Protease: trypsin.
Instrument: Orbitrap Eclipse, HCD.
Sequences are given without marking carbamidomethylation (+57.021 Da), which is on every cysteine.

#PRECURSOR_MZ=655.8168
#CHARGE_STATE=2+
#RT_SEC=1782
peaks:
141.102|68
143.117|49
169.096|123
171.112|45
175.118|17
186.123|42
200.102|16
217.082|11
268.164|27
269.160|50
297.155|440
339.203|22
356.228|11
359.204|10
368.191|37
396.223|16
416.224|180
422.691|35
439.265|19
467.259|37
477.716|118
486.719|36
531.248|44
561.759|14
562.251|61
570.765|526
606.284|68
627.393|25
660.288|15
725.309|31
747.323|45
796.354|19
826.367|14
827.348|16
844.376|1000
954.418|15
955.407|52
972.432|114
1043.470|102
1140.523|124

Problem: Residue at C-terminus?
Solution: Arginine (R)

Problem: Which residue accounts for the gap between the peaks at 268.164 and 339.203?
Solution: Observed 71.039, residue mass 71.037, matched to alanine (A).

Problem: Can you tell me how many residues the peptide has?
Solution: A total of 13 residues.

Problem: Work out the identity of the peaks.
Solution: 175.118 [y1 +R] | 359.204 [y3 +PS] | 416.224 [y4 +G] | 531.248 [y5 +D] | 660.288 [y6 +E] | 747.323 [y7 +S] | 844.376 [y8 +P] | 422.691 [y8++] | 972.432 [y9 +Q] | 486.719 [y9++] | 1043.470 [y10 +A] | 1140.523 [y11 +P] | 570.765 [y11++] | 606.284 [y12++ +A] | 171.112 [b2 +VA] | 268.164 [b3 +P] | 339.203 [b4 +A] | 467.259 [b5 +Q] | 826.367 [y8-H2O] | 827.348 [y8-NH3] | 954.418 [y9-H2O] | 955.407 [y9-NH3] | 477.716 [y9-H2O++] | 561.759 [y11-H2O++] | 562.251 [y11-NH3++] | 143.117 [a2] | 439.265 [a5] | 141.102 [internal-AP-CO] | 169.096 [internal-AP] | 200.102 [internal-AQ] | 217.082 [internal-SE] | 297.155 [internal-PAQ] | 368.191 [internal-APAQ]

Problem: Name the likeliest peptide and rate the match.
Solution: VAPAQPSEDGPSR (99%)

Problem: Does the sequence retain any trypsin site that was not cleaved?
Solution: Zero missed sites.

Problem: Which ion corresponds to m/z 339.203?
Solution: Identity of m/z 339.203: b4 - the first 4 residues (VAPA), charge 1+.